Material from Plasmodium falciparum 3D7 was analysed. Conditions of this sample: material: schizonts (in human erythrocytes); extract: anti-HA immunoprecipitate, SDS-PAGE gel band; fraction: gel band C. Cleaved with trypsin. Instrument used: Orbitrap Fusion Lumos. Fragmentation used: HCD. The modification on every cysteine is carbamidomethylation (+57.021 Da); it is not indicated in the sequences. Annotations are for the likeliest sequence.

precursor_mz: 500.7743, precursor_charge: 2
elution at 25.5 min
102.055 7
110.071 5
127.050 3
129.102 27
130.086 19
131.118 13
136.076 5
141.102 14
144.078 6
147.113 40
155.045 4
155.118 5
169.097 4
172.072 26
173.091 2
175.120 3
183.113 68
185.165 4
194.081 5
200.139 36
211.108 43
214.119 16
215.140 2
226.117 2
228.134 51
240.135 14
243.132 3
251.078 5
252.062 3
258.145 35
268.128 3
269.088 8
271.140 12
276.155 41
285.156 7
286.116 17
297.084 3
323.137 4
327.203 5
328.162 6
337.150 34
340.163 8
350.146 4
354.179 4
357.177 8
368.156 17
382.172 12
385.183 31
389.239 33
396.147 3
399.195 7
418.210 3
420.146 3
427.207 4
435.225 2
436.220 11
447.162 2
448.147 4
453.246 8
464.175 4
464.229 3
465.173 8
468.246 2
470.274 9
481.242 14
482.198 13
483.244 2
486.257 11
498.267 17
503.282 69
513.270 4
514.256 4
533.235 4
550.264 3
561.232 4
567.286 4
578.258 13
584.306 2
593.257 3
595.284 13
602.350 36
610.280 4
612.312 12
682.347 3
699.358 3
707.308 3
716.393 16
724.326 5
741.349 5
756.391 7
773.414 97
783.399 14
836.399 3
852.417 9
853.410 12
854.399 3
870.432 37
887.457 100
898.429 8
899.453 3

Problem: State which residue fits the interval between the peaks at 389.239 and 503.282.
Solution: Taking the difference yields 114.043, in agreement with asparagine (N), residue mass 114.043.

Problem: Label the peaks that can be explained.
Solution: {"147.113": "y1", "276.155": "y2", "389.239": "y3", "503.282": "y4", "602.350": "y5", "716.393": "y6", "773.414": "y7", "887.457": "y8", "228.134": "b2", "285.156": "b3", "399.195": "b4", "498.267": "b5", "612.312": "b6", "129.102": "y1-H2O", "130.086": "y1-NH3", "258.145": "y2-H2O", "486.257": "y4-NH3", "756.391": "y7-NH3", "870.432": "y8-NH3", "435.225": "y8-H2O++", "211.108": "b2-NH3", "268.128": "b3-NH3", "382.172": "b4-NH3", "481.242": "b5-NH3", "595.284": "b6-NH3", "200.139": "a2", "470.274": "a5", "144.078": "internal NG-CO", "172.072": "internal NG", "214.119": "internal NV", "215.140": "internal IE-CO", "243.132": "internal IE", "271.140": "internal GNV", "286.116": "internal NGN", "327.203": "internal VNI", "328.162": "internal NVN", "357.177": "internal NIE", "385.183": "internal NGNV", "102.055": "imm E"}

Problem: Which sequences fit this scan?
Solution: LNGNVNIEK, probability 99%

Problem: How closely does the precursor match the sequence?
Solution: Computed m/z 500.7747, giving -0.9 ppm error.